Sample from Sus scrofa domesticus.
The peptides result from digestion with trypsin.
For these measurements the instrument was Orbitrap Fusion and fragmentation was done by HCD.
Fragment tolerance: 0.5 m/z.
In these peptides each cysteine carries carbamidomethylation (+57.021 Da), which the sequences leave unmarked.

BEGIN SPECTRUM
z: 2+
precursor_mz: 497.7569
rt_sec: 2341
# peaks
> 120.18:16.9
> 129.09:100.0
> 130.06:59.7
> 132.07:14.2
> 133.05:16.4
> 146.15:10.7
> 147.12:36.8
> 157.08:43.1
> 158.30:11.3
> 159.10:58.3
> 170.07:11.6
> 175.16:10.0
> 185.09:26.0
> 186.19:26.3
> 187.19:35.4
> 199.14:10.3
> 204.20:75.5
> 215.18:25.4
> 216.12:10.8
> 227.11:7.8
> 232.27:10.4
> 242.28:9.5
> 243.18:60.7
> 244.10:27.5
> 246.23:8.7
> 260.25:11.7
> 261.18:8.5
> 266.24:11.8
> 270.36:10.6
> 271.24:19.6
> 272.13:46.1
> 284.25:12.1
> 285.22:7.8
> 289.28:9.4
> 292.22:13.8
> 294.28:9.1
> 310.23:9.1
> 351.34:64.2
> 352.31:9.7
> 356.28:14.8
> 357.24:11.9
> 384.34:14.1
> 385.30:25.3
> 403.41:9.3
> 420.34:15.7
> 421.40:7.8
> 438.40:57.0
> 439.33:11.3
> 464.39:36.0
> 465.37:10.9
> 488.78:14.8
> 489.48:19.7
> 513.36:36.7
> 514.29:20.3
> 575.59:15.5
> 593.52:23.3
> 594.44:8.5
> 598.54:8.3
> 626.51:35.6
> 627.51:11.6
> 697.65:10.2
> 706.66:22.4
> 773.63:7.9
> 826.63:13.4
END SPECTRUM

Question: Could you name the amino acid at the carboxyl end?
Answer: Lysine, written K.

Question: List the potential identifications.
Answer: QCLELFGK [99%]

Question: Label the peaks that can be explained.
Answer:
120.18  Imm-F
129.09  y1-H2O
147.12  y1
186.19  y2-H2O
204.20  y2
271.24  b2-H2O
272.13  b2-NH3
289.28  b2
351.34  y3
352.31  y3 iso1
384.34  b3-H2O
385.30  b3-NH3
464.39  y4
465.37  y4 iso1
488.78  precursor-H2O++
513.36  b4-H2O
593.52  y5
594.44  y5 iso1
706.66  y6
773.63  b6-H2O

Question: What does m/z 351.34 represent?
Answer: The peak at m/z 351.34 comes from y3, that is, the last 3 residues (FGK), charge 1+.

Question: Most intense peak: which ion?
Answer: You are looking at y1-H2O at m/z 129.09, which corresponds to the last residue (K), charge 1+ after loss of water.

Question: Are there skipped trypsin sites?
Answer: None.

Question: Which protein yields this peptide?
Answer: ADAM3a (A5A4F6), residues 505 to 512 (shared; other genes: 1).